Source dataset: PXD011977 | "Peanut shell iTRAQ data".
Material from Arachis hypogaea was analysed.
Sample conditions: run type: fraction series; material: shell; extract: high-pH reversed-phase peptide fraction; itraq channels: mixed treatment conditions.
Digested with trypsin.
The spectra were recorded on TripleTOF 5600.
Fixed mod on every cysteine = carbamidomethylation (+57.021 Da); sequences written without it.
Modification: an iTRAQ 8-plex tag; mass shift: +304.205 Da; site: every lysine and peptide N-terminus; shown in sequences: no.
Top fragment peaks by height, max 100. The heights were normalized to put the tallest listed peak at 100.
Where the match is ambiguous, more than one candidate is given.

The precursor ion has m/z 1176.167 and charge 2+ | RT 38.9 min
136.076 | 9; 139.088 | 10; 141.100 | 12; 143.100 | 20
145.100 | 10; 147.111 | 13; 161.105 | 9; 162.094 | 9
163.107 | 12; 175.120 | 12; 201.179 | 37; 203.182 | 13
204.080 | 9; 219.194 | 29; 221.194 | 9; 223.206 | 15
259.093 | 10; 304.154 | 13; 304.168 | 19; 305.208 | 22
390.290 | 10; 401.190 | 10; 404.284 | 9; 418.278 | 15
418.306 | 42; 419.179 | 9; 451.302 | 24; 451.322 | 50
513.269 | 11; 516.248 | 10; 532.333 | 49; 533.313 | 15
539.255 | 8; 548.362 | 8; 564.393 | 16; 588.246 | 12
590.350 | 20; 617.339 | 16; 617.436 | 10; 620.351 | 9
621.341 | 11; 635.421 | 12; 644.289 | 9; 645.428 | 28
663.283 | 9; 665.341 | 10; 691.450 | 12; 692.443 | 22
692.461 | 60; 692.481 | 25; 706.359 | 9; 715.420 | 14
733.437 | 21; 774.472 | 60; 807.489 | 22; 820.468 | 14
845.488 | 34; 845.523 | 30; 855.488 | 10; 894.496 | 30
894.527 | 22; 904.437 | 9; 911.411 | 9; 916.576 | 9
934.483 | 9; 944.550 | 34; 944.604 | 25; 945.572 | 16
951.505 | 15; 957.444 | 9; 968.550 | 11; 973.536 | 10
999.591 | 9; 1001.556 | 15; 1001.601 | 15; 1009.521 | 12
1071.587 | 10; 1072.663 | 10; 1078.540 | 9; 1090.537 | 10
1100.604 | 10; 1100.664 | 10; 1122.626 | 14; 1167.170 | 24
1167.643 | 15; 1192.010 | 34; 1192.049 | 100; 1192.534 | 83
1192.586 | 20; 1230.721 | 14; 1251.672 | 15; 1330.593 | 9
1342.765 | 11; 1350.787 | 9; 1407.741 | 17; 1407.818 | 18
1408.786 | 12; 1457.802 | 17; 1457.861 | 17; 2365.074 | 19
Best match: LNLEAVGVELDSN[Deamidated]GAIK (99%)
Mods: deamidation on N13 | Theoretical neutral mass: 2350.3205 Da | Bonds covered: 14 of 16 | Precursor neutral mass: 2350.319 Da | Order taken from the database: L1-N2, G14-A15
Ions assigned: y1 451.322, b2 532.333, y2 564.393, y9-H2O++ 617.339, a3 617.436, b3 645.428, y4 692.461, b4 774.472, y5 807.489, b5 845.488, y6 894.527, b7 1001.601, a8 1072.663, b8 1100.664, y8 1122.626, precursor-H2O++ 1167.170, precursor-NH3++ 1167.643, y9 1251.672, b10 1342.765, y11 1407.741, b11 1457.802